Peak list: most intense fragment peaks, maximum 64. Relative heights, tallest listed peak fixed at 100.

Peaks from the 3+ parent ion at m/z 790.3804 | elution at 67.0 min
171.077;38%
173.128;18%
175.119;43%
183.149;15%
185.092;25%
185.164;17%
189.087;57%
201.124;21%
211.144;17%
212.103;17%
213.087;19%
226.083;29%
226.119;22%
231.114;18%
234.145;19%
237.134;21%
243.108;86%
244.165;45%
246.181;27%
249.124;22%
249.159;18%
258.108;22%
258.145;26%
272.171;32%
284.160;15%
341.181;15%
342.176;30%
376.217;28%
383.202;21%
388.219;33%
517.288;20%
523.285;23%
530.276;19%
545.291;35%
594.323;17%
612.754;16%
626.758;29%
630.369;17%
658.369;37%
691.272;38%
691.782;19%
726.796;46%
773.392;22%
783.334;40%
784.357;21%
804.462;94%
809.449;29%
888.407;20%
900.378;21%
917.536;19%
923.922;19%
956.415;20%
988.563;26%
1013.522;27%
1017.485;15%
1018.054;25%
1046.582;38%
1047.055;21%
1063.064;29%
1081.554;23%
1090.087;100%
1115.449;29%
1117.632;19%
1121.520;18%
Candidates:
* KGDTFSC[Carbamidomethyl]M[Dioxidation]VGHEALPLAFTQK, 35%
* none of these, 65%
Fragment ions: y3 (376.217), y4 (523.285), y5 (594.323), y7 (804.462), y8 (917.536), y9 (988.563), y10 (1117.632), b10 (1115.449), b11²⁺ (626.758), b12²⁺ (691.272), b13²⁺ (726.796), b14²⁺ (783.334), b16²⁺ (888.407), b17²⁺ (923.922), y2-NH3 (258.145)

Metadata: The sample was sourced from Homo sapiens. Conditions of this sample: material: wound fluid; clinical group: fingertip amputation wound; treatment: silicone finger cap. The protease used was trypsin. The measurements were made on Q Exactive HF.